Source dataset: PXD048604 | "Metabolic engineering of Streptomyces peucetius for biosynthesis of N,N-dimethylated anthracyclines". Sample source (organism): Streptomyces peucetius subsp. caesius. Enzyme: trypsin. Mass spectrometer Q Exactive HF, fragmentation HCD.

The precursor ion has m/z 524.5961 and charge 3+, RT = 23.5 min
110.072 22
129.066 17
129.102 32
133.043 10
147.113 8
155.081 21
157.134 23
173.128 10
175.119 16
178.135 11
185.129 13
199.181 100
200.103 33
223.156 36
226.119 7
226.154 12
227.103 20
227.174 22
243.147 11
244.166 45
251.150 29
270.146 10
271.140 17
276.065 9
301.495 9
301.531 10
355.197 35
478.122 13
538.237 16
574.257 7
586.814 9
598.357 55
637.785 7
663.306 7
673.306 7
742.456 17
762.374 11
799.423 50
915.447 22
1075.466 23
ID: LIAGAAC[Carbamidomethyl]DSDPEKPK
Est. probability: 0.99
Calculated mass: 1570.7661 Da | Precursor error: +0.2 ppm | Bonds covered: 7 of 14
Peak labels:
y1+ 147.113
y2+ 244.166
y5+ 598.357
y8+ 915.447
y9+ 1075.466
y9++ 538.237
y12++ 637.785
y13++ 673.306
b2+ 227.174
y1-H2O+ 129.102
y2-H2O+ 226.154
a2+ 199.181
internal AGA 200.103
internal AGAA 271.140
internal PEK 355.197
internal C[Carbamidomethyl]DSD 478.122
imm(C(cam)) 133.043